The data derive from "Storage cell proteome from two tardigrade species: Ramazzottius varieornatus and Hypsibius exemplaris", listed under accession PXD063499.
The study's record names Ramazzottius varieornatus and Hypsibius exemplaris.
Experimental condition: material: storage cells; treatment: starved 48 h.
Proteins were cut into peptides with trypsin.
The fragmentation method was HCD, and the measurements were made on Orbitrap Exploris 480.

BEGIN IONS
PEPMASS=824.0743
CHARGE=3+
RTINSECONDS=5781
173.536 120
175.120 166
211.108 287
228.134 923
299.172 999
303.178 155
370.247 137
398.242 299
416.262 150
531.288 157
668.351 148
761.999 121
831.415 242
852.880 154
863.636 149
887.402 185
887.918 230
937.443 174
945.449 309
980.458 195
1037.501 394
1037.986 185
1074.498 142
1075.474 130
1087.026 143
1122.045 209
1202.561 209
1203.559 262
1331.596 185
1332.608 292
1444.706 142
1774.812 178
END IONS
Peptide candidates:
1. VQAVISVAEELEQENYHDIQR	90%
Mods: none
Backbone bonds with an ion: 16 of 20
Neutral mass: 2469.201 Da
Order not shown by the fragments: V1-Q2, S6-V7, A8-E10
Labelled peaks:
- y1, 175.120
- b2-NH3, 211.108
- b2, 228.134
- b3, 299.172
- y2, 303.178
- a4, 370.247
- b4, 398.242
- y3, 416.262
- y4, 531.288
- y5, 668.351
- y6, 831.415
- y14 2+, 887.402
- y7, 945.449
- y16 2+, 980.458
- y8, 1074.498
- y19 2+, 1122.045
- y9, 1202.561
- y9 isotope, 1203.559
- y10, 1331.596
- y10 isotope, 1332.608
- y11, 1444.706